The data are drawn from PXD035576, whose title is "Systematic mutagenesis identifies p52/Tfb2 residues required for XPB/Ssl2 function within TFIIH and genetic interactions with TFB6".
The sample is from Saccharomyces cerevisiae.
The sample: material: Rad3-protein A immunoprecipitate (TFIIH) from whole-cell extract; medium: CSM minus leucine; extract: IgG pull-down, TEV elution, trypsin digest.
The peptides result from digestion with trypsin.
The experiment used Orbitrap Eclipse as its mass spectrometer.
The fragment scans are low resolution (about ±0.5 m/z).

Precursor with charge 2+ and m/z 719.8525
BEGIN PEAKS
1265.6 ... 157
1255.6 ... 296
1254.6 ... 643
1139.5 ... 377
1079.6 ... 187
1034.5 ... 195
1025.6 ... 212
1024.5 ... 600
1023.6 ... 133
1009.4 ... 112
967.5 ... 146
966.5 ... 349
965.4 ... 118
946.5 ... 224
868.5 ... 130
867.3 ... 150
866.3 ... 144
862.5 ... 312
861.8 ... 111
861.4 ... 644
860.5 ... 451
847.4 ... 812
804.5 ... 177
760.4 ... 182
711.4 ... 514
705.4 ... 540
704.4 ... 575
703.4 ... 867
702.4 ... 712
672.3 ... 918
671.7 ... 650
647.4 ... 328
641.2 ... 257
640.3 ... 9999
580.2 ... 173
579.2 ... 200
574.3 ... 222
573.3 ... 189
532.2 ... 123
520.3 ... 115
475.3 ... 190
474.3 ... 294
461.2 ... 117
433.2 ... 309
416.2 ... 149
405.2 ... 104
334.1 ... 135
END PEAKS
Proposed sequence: GKDDYGVMVLADR
Match confidence: highly likely, 90%
Chemical formula: C61H99N17O21S; Explained intensity: 3%; Backbone bonds with an ion: 2 of 12; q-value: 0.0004; Taxon: Saccharomyces cerevisiae; Measured neutral mass: 1437.690 Da; Stretches of unproven order: G1-Y5, G6-V9, L10-R13
Matched peaks:
474.3: y4
860.5: y8